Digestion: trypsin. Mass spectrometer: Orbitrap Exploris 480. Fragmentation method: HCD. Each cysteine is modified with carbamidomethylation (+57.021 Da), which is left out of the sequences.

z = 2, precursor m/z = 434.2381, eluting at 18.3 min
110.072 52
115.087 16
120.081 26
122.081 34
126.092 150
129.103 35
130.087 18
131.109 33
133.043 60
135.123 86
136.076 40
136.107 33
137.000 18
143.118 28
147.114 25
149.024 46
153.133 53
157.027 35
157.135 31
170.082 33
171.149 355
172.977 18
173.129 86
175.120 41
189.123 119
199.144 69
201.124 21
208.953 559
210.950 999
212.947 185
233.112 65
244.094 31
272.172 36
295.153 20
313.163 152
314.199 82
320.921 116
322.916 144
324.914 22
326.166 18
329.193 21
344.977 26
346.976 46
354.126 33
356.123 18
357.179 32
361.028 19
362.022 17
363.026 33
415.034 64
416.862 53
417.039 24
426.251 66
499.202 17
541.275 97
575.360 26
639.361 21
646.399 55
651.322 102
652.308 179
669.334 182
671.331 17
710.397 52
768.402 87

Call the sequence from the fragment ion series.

The precursor at m/z 434.2381 with charge 2+ has a neutral mass of 866.462 Da.

In the y series, reading runs from the C-terminus and begins at water plus a proton (19.018):
y1 153.133: +134.115 = K(+6.02)
y2 313.163: +160.030 = C(+57.02)
y3 426.251: +113.088 = L/I
y4 541.275: +115.024 = D
y5 669.334: +128.059 = Q
y6 768.402: +99.068 = V
Beyond the last y ion, up to the whole peptide (MH+): 99.07 = V

Answer: the peptide is VVQDLCK[Label:13C(6)], with calculated mass 866.463 Da. Caveat: nothing in these steps tells L from I.

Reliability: 99%
Explained peaks: 133.043 (imm(C(cam))); 135.123 (y1-H2O); 136.107 (y1-NH3); 153.133 (y1); 171.149 (a2); 199.144 (b2); 295.153 (y2-H2O); 313.163 (y2); 326.166 (y5-H2O^2); 357.179 (internal QDL); 426.251 (y3); 541.275 (y4); 651.322 (y5-H2O); 652.308 (y5-NH3); 669.334 (y5); 768.402 (y6)